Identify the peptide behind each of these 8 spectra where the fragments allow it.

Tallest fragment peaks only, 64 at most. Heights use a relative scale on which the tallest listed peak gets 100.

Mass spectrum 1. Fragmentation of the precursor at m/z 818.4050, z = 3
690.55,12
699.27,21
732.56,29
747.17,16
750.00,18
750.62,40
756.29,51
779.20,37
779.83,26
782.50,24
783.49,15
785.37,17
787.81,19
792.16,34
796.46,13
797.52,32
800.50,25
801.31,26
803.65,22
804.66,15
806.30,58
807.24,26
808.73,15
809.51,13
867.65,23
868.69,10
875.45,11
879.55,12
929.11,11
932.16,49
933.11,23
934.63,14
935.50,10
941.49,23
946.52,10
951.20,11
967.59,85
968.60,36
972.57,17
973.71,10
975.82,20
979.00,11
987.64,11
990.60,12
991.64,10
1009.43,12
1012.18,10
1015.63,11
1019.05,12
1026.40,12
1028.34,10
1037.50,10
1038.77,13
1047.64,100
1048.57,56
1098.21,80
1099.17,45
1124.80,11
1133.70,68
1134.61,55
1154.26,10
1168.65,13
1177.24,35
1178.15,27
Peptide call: VSATC(cam)AEQLLQEIVSNDDFKGK with an M+1 precursor (0.99)
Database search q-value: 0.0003
Ion assignments: 690.55: y12++ | 747.17: y13++ | 756.29: y20+++ | 803.65: y14++ | 867.65: y15++ | 932.16: y16++ | 967.59: y17++ | 987.64: b18++ | 1009.43: y9 | 1047.64: y18++ | 1098.21: y19++ | 1133.70: y20++ | 1177.24: y21++

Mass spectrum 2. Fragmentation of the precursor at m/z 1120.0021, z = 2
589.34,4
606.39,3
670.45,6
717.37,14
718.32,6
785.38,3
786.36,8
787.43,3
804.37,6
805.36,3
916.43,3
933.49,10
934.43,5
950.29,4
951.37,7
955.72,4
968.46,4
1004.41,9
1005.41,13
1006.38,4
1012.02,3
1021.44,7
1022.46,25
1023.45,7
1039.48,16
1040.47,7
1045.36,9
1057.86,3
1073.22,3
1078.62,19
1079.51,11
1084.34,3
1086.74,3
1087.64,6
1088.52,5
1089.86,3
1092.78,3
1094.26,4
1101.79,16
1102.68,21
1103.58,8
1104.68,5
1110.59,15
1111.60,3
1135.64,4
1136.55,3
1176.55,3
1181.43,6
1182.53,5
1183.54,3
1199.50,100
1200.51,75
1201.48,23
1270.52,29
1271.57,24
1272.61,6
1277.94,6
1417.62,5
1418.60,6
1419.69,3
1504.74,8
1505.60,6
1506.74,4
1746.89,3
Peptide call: QSLYNQSFAPGPYDNFSM(ox)R with an M+1 precursor (0.99)
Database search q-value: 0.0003
Ion assignments: 589.34: b5-NH3 | 606.39: b5 | 670.45: y5 | 717.37: b6-NH3 | 718.32: b6-NH3 13C | 785.38: y6 | 804.37: b7-NH3 | 805.36: b7-NH3 13C | 950.29: b8-H2O | 951.37: b8-NH3 | 968.46: b8 | 1012.02: y17++ | 1021.44: b9-H2O | 1022.46: b9-NH3 | 1023.45: b9-NH3 13C | 1039.48: b9 | 1040.47: b9 13C | 1045.36: y8 | 1084.34: y9-H2O | 1102.68: y9 | 1103.58: y9 13C | 1110.59: p-H2O++ | 1176.55: b11-NH3 | 1181.43: y10-H2O | 1199.50: y10 | 1200.51: y10 13C | 1270.52: y11 | 1271.57: y11 13C | 1417.62: y12 | 1418.60: y12 13C | 1504.74: y13 | 1505.60: y13 13C | 1746.89: y15

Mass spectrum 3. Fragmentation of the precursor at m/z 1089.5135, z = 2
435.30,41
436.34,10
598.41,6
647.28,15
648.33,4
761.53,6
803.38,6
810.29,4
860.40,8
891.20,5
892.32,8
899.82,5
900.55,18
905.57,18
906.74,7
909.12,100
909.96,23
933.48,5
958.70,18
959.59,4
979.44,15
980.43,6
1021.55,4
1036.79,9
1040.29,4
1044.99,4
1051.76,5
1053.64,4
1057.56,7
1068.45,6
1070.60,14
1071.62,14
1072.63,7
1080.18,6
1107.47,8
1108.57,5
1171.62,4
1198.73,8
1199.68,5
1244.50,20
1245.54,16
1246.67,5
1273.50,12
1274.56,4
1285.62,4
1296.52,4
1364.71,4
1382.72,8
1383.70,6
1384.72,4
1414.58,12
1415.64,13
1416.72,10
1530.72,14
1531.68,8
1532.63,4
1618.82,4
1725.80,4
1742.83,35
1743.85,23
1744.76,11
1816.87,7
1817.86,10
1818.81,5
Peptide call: FNVPTGFGIHQSMNPDPYR with an M+1 precursor (0.99)
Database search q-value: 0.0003
Ion assignments: 435.30: y3 | 436.34: y3 13C | 598.41: b6-H2O | 647.28: y5 | 648.33: y5 13C | 761.53: y6 | 803.38: b8-NH3 | 860.40: y15++ | 892.32: y7 | 905.57: a9 | 909.12: y16++ | 933.48: b9 | 958.70: y17++ | 979.44: y8 | 980.43: y8 13C | 1053.64: b10-NH3 | 1070.60: b10 | 1080.18: p-H2O++ | 1107.47: y9 | 1108.57: y9 13C | 1198.73: b11 | 1199.68: b11 13C | 1244.50: y10 | 1245.54: y10 13C | 1285.62: b12 | 1414.58: y12 | 1416.72: b13 | 1530.72: b14 | 1531.68: b14 13C | 1618.82: y14 | 1725.80: b16-NH3 | 1742.83: b16 | 1743.85: b16 13C | 1816.87: y16 | 1817.86: y16 13C

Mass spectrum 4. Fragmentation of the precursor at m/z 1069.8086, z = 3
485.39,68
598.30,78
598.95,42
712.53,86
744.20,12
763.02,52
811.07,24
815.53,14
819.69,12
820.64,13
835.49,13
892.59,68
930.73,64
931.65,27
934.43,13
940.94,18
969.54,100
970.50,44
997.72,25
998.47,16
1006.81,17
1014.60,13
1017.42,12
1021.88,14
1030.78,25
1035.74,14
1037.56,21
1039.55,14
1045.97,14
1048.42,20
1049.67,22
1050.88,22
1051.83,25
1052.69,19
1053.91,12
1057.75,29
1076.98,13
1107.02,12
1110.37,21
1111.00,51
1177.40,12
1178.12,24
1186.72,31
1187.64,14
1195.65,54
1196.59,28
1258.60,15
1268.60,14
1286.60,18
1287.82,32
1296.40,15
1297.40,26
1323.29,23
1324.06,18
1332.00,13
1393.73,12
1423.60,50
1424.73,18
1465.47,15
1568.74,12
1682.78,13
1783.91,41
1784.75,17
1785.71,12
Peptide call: VC(cam)GNIAGYC(cam)SEEDLNTPMPEPGPVQESQK with an M+1 precursor (0.90)
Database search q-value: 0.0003
Ion assignments: 485.39: y9++ | 598.30: y11++ or b6-NH3 | 712.53: y13++ | 763.02: y14++ | 811.07: y15-H2O++ | 815.53: y7 | 835.49: b8 | 892.59: b16++ | 934.43: y17++ | 940.94: b17++ | 969.54: y9 | 970.50: y9 13C | 998.47: y18++ | 1006.81: b18++ | 1045.97: b19-H2O++ | 1186.72: y21++ | 1195.65: y11 | 1287.82: y23-H2O++ | 1332.00: y24++ | 1423.60: y13 | 1424.73: y13 13C | 1568.74: b14 | 1682.78: b15 | 1783.91: b16 | 1784.75: b16 13C

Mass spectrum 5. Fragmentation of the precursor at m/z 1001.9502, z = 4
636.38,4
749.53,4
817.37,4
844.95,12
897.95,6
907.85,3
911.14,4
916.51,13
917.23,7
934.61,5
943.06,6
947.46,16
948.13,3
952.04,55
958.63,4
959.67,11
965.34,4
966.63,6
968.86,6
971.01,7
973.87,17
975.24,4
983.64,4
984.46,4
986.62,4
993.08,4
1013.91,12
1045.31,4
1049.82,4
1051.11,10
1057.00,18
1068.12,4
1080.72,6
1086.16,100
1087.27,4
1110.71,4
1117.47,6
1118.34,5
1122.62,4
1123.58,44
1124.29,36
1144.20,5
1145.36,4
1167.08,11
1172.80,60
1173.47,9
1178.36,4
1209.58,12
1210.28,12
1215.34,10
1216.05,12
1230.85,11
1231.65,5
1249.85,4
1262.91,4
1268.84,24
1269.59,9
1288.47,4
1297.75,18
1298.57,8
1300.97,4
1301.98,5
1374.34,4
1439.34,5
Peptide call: ISC(cam)QFLSEYEGDDGDEN(deam)EVRDKFEIEQFSVYQK (0.40); alternatively ISC(cam)QFLSEYEGDDGDENEVRDKFEIEQFSVYQK with an M+1 precursor (0.25); alternatively ISC(cam)QFLSEYEGDDGDENEVRDKFEIEQFSVYQ(deam)K (0.10); alternatively ISC(cam)QFLSEYEGDDGDENEVRDKFEIEQ(deam)FSVYQK (0.10); alternatively other (0.15)
Ion assignments under the best match: 636.38: b5 | 749.53: b6 | 947.46: b8-H2O | 965.34: b8 | 1086.16: b19-H2O++ or y27+++ | 1123.58: y9-H2O | 1124.29: y28+++ | 1173.47: b20++ | 1230.85: b21++ or y20++ | 1268.84: y31+++ | 1439.34: y24++

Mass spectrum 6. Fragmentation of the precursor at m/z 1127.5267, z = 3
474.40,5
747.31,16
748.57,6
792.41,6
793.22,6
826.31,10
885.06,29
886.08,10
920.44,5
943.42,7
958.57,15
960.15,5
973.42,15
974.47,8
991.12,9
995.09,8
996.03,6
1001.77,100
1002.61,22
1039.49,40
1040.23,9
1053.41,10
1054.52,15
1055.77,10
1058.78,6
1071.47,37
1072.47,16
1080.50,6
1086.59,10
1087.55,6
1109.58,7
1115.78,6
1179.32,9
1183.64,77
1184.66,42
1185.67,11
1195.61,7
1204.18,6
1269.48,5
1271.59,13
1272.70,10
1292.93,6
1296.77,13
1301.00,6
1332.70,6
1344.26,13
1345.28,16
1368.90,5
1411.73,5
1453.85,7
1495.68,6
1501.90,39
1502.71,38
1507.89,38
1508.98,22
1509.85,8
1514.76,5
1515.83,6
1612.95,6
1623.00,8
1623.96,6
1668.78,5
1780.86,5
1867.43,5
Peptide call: YENKPNIC(cam)VTLYGDGAANQGQLFEAYNMAK with an M+1 precursor (0.30); alternatively YENKPNIC(cam)VTLYGDGAANQ(deam)GQLFEAYNMAK (0.20); alternatively YENKPNIC(cam)VTLYGDGAAN(deam)QGQLFEAYNMAK (0.20); alternatively YENKPNIC(cam)VTLYGDGAANQGQ(deam)LFEAYNMAK (0.10); alternatively other (0.20)
Ion assignments under the best match: 826.31: y7 | 973.42: y8 | 974.47: y8 13C | 991.12: b18++ | 1086.59: y9 | 1087.55: y9 13C | 1204.18: b22++ | 1271.59: y11 | 1272.70: y11 13C | 1332.70: b11

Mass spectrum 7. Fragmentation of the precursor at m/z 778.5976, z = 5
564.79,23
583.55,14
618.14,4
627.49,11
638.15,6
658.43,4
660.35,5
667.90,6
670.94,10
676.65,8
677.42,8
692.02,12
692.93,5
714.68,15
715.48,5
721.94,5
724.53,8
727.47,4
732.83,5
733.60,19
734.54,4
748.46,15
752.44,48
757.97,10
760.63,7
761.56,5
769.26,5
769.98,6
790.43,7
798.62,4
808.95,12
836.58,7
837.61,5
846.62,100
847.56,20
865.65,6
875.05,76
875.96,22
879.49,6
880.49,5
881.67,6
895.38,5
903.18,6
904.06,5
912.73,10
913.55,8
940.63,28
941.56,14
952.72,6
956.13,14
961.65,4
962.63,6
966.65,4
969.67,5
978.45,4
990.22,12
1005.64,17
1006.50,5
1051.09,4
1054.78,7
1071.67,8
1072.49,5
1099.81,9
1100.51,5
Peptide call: ELPDEDKIELAVINPAYVMGPVIN(deam)GSMSTSSEVVKR (0.70); alternatively other (0.30)
Ion assignments: 627.49: b11++ or y18+++ | 692.02: y13++ | 733.60: b13++ | 748.46: y14++ | 808.95: y23+++ | 846.62: y24+++ or y16++ | 940.63: y18++ or b8 | 956.13: b17++ | 990.22: y19++ | 1005.64: b18++ | 1099.81: b20++

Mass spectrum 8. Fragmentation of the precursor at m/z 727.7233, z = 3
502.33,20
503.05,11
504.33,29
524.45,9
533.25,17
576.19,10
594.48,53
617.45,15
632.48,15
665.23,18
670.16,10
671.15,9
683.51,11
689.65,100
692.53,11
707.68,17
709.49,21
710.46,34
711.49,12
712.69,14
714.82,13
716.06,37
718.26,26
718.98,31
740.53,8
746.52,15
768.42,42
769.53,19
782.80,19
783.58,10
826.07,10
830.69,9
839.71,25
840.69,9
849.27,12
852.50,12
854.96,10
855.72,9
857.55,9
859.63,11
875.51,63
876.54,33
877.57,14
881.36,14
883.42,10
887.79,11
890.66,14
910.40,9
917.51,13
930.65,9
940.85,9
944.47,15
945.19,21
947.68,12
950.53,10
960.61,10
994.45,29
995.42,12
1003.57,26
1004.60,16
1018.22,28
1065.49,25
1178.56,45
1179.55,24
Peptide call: N(deam)GNDRPLPEAIKEELPLFK (0.95)
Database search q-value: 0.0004
Ion assignments: 504.33: y4 | 533.25: b10++ | 594.48: y10++ | 617.45: y5 | 689.65: y18+++ | 707.68: y12++ | 746.52: y6 | 768.42: b7 | 769.53: b7 13C | 782.80: b14++ | 839.71: b15++ | 875.51: y7 | 876.54: y7 13C | 890.66: y15++ | 944.47: b17++ | 994.45: b9 | 995.42: b9 13C | 1003.57: y8 | 1004.60: y8 13C | 1018.22: b18++ | 1065.49: b10 | 1178.56: b11 | 1179.55: b11 13C

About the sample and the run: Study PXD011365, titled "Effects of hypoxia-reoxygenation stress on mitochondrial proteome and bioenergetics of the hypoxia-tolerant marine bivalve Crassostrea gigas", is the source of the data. The sample comes from Magallana gigas. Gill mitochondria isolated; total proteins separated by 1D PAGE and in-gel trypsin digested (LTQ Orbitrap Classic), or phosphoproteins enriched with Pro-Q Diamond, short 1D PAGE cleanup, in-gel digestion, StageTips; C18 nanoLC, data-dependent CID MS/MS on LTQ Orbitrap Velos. Peptides were generated by digestion with trypsin. Low-resolution MS/MS; allow 0.5 m/z on fragment masses.